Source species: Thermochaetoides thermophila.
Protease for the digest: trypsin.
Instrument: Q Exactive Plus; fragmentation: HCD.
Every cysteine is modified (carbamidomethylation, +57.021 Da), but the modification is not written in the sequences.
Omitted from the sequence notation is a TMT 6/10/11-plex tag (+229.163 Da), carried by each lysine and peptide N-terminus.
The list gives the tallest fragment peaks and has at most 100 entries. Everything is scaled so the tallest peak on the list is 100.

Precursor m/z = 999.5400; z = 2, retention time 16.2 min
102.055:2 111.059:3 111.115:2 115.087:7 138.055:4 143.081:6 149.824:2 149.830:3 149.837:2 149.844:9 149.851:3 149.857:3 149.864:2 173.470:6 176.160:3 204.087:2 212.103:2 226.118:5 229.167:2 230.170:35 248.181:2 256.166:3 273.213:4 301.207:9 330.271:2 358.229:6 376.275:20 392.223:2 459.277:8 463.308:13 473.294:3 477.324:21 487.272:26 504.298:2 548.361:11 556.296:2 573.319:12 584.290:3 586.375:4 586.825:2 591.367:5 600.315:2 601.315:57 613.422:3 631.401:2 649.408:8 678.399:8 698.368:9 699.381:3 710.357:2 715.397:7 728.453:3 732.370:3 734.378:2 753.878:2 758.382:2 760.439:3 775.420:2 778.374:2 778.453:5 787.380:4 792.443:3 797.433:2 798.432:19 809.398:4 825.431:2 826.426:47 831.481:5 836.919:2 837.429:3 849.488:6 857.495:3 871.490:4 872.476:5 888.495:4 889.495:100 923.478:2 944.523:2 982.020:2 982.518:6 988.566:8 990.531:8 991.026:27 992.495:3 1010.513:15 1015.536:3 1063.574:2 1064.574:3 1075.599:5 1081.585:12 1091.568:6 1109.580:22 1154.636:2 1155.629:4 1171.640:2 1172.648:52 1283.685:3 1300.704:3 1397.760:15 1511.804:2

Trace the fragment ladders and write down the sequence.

From precursor m/z 999.5400 and charge 2+, the neutral mass comes to 1997.065 Da.

y series, reading in from the C-terminus, initial value water plus a proton (19.018):
y1 376.275: +357.257 = K(+229.16)
y2 463.308: +87.033 = S
y3 591.367: +128.059 = Q
y4 678.399: +87.032 = S
y5 792.443: +114.044 = N
y6 889.495: +97.052 = P
y7 988.566: +99.071 = V
y8 1075.599: +87.033 = S
y9 1172.648: +97.049 = P
y10 1300.704: +128.056 = Q
y11 1397.760: +97.056 = P
y12 1511.804: +114.044 = N
Intact peptide (MH+) less the final y ion: 486.27 = a gap (could be A + W, or E + Q, after taking off the terminal +229.16, in either order)

Starting from a proton (1.007), the b series reads from the N-terminus:
b1 301.207: +300.200 = A with the terminal +229.16
b2 358.229: +57.022 = G
b3 487.272: +129.043 = E
b4 601.315: +114.043 = N
b5 698.368: +97.053 = P
b6 826.426: +128.058 = Q
b7 923.478: +97.052 = P
b8 1010.513: +87.035 = S
b9 1109.580: +99.067 = V

Matched peptide: AGENPQPSVPNSQSK. Calculated mass: 1997.058 Da.

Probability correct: 0.99
Fragment matches: 376.28 -> y1; 463.31 -> y2; 591.37 -> y3; 678.40 -> y4; 792.44 -> y5; 889.50 -> y6; 988.57 -> y7; 1075.60 -> y8; 1172.65 -> y9; 586.83 -> y9^2+; 1300.70 -> y10; 1397.76 -> y11; 699.38 -> y11^2+; 1511.80 -> y12; 301.21 -> b1; 358.23 -> b2; 487.27 -> b3; 601.32 -> b4; 698.37 -> b5; 826.43 -> b6; 923.48 -> b7; 1010.51 -> b8; 1109.58 -> b9; 775.42 -> y5-NH3; 871.49 -> y6-H2O; 872.48 -> y6-NH3; 1154.64 -> y9-H2O; 1155.63 -> y9-NH3; 1283.69 -> y10-NH3; 584.29 -> b4-NH3; 809.40 -> b6-NH3; 992.50 -> b8-H2O; 1091.57 -> b9-H2O; 273.21 -> a1; 459.28 -> a3; 573.32 -> a4; 798.43 -> a6; 982.52 -> a8; 1081.59 -> a9; 990.53 -> parent-H2O^2+; 991.03 -> parent-NH3^2+; 212.10 -> int(NP); 226.12 -> int(PQ); 102.06 -> immonium E; 230.17 -> intact tag